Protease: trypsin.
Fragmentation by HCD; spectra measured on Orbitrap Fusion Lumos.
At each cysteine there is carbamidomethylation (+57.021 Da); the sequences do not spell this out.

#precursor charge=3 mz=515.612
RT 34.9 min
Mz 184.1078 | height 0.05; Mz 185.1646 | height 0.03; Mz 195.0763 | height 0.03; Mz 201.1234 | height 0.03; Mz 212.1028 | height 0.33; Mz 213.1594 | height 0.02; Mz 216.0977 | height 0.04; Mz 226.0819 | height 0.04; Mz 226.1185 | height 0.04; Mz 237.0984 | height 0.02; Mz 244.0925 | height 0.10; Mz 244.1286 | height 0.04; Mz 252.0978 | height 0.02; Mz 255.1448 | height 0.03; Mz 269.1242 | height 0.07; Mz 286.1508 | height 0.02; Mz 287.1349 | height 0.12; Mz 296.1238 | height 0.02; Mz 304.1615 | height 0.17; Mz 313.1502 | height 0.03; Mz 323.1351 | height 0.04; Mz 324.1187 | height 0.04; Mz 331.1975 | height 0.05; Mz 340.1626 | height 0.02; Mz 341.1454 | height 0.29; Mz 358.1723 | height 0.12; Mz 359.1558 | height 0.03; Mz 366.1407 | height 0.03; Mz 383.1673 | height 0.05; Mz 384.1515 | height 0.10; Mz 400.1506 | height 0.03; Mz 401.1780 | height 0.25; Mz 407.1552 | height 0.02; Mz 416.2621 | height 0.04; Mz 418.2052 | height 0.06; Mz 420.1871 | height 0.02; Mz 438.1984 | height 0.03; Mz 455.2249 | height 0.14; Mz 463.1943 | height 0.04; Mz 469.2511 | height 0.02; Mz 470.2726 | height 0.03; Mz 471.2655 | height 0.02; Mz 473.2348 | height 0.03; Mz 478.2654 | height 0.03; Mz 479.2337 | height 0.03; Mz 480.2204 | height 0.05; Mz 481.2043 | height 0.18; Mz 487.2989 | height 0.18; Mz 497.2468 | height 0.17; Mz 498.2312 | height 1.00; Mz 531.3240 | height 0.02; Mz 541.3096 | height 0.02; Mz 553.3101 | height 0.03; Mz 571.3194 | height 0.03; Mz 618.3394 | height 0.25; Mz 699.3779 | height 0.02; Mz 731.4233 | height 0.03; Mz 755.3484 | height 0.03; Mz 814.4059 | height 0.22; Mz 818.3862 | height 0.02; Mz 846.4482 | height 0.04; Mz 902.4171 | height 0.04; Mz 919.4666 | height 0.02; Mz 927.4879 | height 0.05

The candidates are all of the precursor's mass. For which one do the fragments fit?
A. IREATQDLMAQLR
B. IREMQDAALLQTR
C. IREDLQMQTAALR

It's A: IREATQDLMAQLR. Tally of matched b and y ions: 10 for A, 0 for B and 1 for C.

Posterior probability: 99%
Marked peaks:
- 416.2621: y_3
- 470.2726: b_4
- 487.2989: y_4
- 553.3101: b_5-H2O
- 571.3194: b_5
- 618.3394: y_5
- 699.3779: b_6
- 731.4233: y_6
- 814.4059: b_7
- 846.4482: y_7
- 927.4879: b_8